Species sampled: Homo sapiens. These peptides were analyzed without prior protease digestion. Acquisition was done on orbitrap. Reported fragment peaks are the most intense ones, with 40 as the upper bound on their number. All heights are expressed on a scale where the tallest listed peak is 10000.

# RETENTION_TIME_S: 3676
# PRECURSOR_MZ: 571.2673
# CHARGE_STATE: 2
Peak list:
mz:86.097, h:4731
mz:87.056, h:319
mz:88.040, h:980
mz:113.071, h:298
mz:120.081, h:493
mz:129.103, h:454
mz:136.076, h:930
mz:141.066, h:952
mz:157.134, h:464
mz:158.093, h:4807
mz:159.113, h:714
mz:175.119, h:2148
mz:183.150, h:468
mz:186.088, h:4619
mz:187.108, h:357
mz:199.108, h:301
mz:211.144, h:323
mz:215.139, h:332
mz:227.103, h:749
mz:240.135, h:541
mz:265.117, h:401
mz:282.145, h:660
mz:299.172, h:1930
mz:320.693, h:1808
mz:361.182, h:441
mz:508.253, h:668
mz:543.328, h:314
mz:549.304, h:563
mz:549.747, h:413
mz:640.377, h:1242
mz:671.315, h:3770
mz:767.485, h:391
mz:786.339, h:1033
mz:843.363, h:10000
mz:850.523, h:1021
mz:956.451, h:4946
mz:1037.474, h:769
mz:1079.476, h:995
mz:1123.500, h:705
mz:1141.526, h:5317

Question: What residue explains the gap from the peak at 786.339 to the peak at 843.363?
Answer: The residue matching the gap of 57.024 is glycine (G), residue mass 57.021.

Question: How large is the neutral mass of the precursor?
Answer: In daltons, 1140.520, from (m/z − 1.00728) × 2.

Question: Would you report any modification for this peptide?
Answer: No modifications to list.

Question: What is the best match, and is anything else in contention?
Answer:
#1 NAIGDYFADR	0.99

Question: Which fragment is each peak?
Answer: 86.097 imm(L/I), 87.056 a1, 88.040 imm(D), 120.081 imm(F), 136.076 imm(Y), 158.093 a2, 175.119 y1, 186.088 b2, 282.145 b3-NH3, 299.172 b3, 361.182 y3, 508.253 y4, 671.315 y5, 786.339 y6, 843.363 y7, 956.451 y8, 1141.526 parent

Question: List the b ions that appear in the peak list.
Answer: b2 and b3.

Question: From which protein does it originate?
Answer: WD repeat-containing protein 35 (WDR35, Q9P2L0), residues 804 to 813.